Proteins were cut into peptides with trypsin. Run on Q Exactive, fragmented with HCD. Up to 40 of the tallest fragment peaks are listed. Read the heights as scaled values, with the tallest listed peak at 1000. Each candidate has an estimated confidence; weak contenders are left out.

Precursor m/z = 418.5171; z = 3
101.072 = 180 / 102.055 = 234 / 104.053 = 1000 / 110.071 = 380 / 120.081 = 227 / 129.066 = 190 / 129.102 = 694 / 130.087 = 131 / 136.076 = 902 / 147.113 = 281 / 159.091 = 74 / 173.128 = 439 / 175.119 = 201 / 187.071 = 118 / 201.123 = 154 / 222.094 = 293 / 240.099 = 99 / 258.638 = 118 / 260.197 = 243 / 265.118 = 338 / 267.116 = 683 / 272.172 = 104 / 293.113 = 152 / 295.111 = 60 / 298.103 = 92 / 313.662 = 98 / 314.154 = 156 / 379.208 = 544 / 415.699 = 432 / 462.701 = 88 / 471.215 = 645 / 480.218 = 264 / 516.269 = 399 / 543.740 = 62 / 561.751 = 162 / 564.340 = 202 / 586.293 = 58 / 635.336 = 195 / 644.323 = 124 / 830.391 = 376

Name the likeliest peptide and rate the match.
MYEGEQHGFR
Confidence: 99%

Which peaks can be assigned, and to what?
{"y1": 175.119, "y3": 379.208, "y4": 516.269, "y4^2": 258.638, "y5": 644.323, "y7": 830.391, "y7^2": 415.699, "y8^2": 480.218, "y9^2": 561.751, "b2": 295.111, "y5-17^2": 314.154, "y8-18^2": 471.215, "a2": 267.116, "internal-EG": 187.071, "internal-YE-28": 265.118, "internal-YE": 293.113, "immonium Q": 101.072, "immonium E": 102.055, "immonium M": 104.053, "immonium H": 110.071, "immonium F": 120.081, "immonium Y": 136.076}

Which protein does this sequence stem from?
Peptidase S9 prolyl oligopeptidase catalytic domain-containing protein (NEMVEDRAFT_v1g163628, A7RWV1), residues 611 to 620.

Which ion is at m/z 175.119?
That peak, m/z 175.119, is y1: the last residue (R), charge 1+.

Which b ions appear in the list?
b2.

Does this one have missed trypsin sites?
There are none.